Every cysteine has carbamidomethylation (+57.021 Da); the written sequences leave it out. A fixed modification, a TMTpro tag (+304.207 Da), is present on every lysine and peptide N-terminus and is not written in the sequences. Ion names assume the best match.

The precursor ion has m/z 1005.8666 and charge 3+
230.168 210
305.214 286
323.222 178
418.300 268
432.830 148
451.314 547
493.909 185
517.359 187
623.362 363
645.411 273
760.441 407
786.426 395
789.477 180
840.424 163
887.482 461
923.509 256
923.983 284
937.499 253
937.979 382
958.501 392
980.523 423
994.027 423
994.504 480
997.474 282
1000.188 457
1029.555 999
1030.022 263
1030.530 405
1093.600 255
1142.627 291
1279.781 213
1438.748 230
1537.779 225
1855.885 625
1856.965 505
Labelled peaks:
  451.31 y1 +K
  623.36 y3 +GD
  786.43 y4 +Y
  887.48 y5 +T
  958.50 y6 +A
  1029.56 y7 +A
  1142.63 y8 +L
  418.30 b1 +L
  517.36 b2 +V
  645.41 b3 +Q
  760.44 b4 +D
  923.51 b5 +Y
  980.52 b6 +G
  1093.60 b7 +L
  1438.75 b10 +ESE
  1537.78 b11 +V
  937.50 b14^2 +AQH
  994.03 b15^2 +L
  1856.97 b14-NH3
  1000.19 precursor-NH3^3
  305.21 cleaved tag
Assignment: LVQDYGLESEVAQHLAATYGDK, secure, 99%
Calculated monoisotopic mass: 3014.5846 Da
Precursor mass error: -2.2 ppm
Cleavages seen: 16 of 21
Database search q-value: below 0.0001
Measured neutral mass: 3014.578 Da

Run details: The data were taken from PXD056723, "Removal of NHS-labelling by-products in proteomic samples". Species listed for the study: Homo sapiens and Bos taurus. The sample: strain: Expi293; material: cell line tryptic peptides; treatment: Tris quench. Proteolytic enzyme: trypsin. Mass spectrometer Orbitrap Ascend, fragmentation HCD.